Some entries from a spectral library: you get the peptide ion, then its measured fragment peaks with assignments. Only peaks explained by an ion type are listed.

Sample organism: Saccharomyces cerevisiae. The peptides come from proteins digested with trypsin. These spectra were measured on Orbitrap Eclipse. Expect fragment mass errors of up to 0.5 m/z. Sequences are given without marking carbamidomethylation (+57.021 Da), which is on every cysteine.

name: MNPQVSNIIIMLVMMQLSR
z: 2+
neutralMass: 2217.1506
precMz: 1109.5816
mz_values: [570.21, 634.13, 765.22, 864.30, 867.34, 884.34, 977.44, 987.38, 1221.41, 1334.61, 1335.63, 1354.52, 1648.90, 1715.74]
intensity_values: [82, 88, 223, 129, 141, 196, 318, 1000, 261, 296, 125, 134, 157, 120]
ann: ["b5", "y5", "y6", "y7", "b8-NH3", "b8", "y8", "y17 2+", "y10", "y11", "y11 isotope", "b12", "y14", "b15"]
Reliability: confident